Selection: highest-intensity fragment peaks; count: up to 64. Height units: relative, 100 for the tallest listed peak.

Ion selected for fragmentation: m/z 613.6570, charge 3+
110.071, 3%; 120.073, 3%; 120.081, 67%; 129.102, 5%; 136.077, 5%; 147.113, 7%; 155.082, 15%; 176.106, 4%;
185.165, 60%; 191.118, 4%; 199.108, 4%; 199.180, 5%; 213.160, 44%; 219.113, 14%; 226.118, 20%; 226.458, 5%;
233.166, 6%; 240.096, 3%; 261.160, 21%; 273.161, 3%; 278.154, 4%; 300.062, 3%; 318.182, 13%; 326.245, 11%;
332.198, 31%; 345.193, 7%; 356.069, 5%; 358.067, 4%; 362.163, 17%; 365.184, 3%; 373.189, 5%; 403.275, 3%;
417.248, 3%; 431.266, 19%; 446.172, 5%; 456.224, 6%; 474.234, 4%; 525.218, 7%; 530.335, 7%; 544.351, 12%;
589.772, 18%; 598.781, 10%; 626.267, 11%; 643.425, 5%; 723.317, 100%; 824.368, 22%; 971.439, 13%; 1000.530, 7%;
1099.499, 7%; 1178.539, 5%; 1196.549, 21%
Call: VIIFAVPGAFTPTC(cam)SMK (99%)
Mods: carbamidomethylation on C14 | Chemical formula: C85H135N19O22S2 | Theoretical neutral mass: 1837.9470 Da | Precursor error: +1.2 ppm | Share of listed intensity explained: 89% | Bonds covered: 13 of 16 | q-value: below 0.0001 | Source protein: Glutaredoxin-dependent peroxiredoxin (TPx1, Q7Y240) | Location: 38-54 | Organism: Solanum lycopersicum | Measured neutral mass: 1837.949 Da | Order not shown by the fragments: V1-I2, F4-A5, G8-A9
Ion assignments: {"147.113": "y(1)+", "278.154": "y(2)+", "365.184": "y(3)+", "525.218": "y(4)+", "626.267": "y(5)+", "723.317": "y(6)+", "362.163": "y(6)++", "824.368": "y(7)+", "971.439": "y(8)+", "1099.499": "y(10)+", "1196.549": "y(11)+", "598.781": "y(11)++", "213.160": "b(2)+", "326.245": "b(3)+", "544.351": "b(5)+", "643.425": "b(6)+", "129.102": "y(1)-H2O+", "1178.539": "y(11)-H2O+", "589.772": "y(11)-H2O++", "185.165": "a(2)+", "155.082": "internal PG", "191.118": "internal FA-CO", "199.108": "internal TP", "219.113": "internal FA", "226.118": "internal PGA", "233.166": "internal IF-CO", "261.160": "internal IF", "318.182": "internal FAV", "332.198": "internal IFA", "373.189": "internal PGAF", "431.266": "internal IFAV", "446.172": "internal PTC(cam)S", "474.234": "internal PGAFT", "120.081": "immonium F"}

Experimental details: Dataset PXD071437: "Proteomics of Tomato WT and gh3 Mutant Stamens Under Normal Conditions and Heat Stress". In terms of species, the sample is from Solanum lycopersicum. The digesting enzyme was trypsin. The data come from Q Exactive.